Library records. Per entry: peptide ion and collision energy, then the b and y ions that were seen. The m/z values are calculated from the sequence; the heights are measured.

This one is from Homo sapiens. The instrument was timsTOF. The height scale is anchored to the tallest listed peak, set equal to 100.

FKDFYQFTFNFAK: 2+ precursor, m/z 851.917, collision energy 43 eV
276.171 (66) [b2]
391.198 (39) [b3]
479.261 (100) [y4]
538.266 (26) [b4]
626.330 (36) [y5]
701.329 (39) [b5]
727.377 (29) [y6]
829.388 (44) [b6]
874.446 (37) [y7]
1002.504 (63) [y8]
1077.504 (25) [b8]

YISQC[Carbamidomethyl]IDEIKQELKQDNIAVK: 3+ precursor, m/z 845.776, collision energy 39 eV
246.181 (48) [y2]
277.155 (49) [b2]
364.187 (39) [b3]
492.245 (30) [b4]
514.809 (100) [y9 2+]
544.345 (16) [y5]
579.330 (40) [y10 2+]
643.359 (39) [y11 2+]
652.276 (48) [b5]
659.372 (64) [y6]
754.359 (38) [b12 2+]
763.949 (13) [y13 2+]
765.360 (18) [b6]
810.901 (28) [b13 2+]
828.470 (48) [y14 2+]
885.983 (81) [y15 2+]
915.526 (13) [y8]
942.525 (57) [y16 2+]
996.491 (52) [b16 2+]
1022.541 (83) [y17 2+]
1086.570 (48) [y18 2+]
1130.086 (84) [y19 2+]
1157.652 (22) [y10]

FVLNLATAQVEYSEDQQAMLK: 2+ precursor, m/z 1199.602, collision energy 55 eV
360.228 (99) [b3]
391.237 (85) [y3]
474.271 (100) [b4]
587.355 (63) [b5]
658.392 (53) [b6]
718.392 (26) [y6]
759.440 (76) [b7]
830.477 (87) [b8]
833.419 (40) [y7]
958.536 (77) [b9]
962.461 (28) [y8]
1049.493 (71) [y9]
1057.604 (45) [b10]
1341.599 (99) [y11]
1349.710 (12) [b12]

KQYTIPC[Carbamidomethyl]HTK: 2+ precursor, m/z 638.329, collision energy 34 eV
385.219 (55) [y3]
420.224 (48) [b3]
545.250 (53) [y4]
634.356 (71) [b5]
642.303 (51) [y5]
755.387 (31) [y6]
856.435 (41) [y7]
891.439 (100) [b7]
1019.498 (30) [y8]

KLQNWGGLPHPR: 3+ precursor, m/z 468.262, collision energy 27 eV
253.645 (86) [y4 2+]
272.172 (100) [y2]
409.231 (73) [y3]
484.288 (53) [b4]
506.283 (74) [y4]
619.367 (46) [y5]
670.367 (22) [b5]
676.389 (10) [y6]
733.410 (72) [y7]
784.410 (50) [b7]
897.494 (65) [b8]
919.490 (45) [y8]
1033.533 (66) [y9]

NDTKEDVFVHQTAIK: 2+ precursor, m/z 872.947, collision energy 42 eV
230.077 (38) [b2]
260.197 (18) [y2]
331.125 (57) [b3]
331.234 (24) [y3]
432.282 (28) [y4]
459.220 (22) [b4]
560.340 (63) [y5]
588.262 (67) [b5]
697.399 (100) [y6]
703.289 (68) [b6]
796.468 (34) [y7]
802.358 (44) [b7]
943.536 (41) [y8]
949.426 (33) [b8]
1042.604 (38) [y9]
1048.495 (23) [b9]
1157.631 (39) [y10]
1185.553 (27) [b10]
1286.674 (27) [y11]
1313.612 (15) [b11]
1414.660 (24) [b12]
1414.769 (12) [y12]

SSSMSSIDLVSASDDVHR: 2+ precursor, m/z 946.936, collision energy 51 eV
262.103 (89) [b3]
312.178 (63) [y2]
393.144 (70) [b4]
411.246 (87) [y3]
480.176 (21) [b5]
526.273 (42) [y4]
567.208 (9) [b6]
680.292 (38) [b7]
728.332 (63) [y6]
795.319 (83) [b8]
799.369 (57) [y7]
886.401 (86) [y8]
908.403 (100) [b9]
985.470 (45) [y9]
1098.554 (35) [y10]
1213.581 (45) [y11]
1326.665 (45) [y12]
1413.697 (18) [y13]

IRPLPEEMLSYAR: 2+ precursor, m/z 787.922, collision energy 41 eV
246.156 (74) [y2]
270.192 (66) [b2]
409.219 (100) [y3]
480.329 (91) [b4]
496.251 (76) [y4]
609.336 (96) [y5]
706.425 (72) [b6]
740.376 (81) [y6]
835.467 (67) [b7]
869.419 (28) [y7]
966.508 (53) [b8]
1079.592 (52) [b9]
1095.514 (25) [y9]
1305.651 (9) [y11]

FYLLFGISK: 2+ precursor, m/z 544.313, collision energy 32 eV
311.139 (50) [b2]
404.250 (100) [y4]
424.223 (55) [b3]
551.319 (27) [y5]
664.403 (70) [y6]
777.487 (36) [y7]
940.550 (48) [y8]

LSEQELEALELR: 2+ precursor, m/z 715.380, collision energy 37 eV
288.203 (42) [y2]
330.166 (23) [b3]
417.246 (26) [y3]
458.225 (28) [b4]
530.330 (62) [y4]
587.267 (53) [b5]
601.367 (60) [y5]
700.351 (23) [b6]
730.409 (100) [y6]
829.394 (21) [b7]
843.493 (42) [y7]
900.431 (23) [b8]
972.536 (37) [y8]
1013.515 (22) [b9]
1100.595 (27) [y9]
1229.637 (10) [y10]
1316.669 (21) [y11]

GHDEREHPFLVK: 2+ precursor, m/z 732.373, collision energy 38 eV
310.115 (13) [b3]
359.265 (100) [y3]
439.157 (87) [b4]
506.334 (56) [y4]
595.258 (53) [b5]
603.386 (30) [y5]
724.301 (49) [b6]
740.445 (66) [y6]
861.360 (92) [b7]
1105.481 (58) [b9]
1154.632 (20) [y9]
1218.565 (12) [b10]
1269.659 (76) [y10]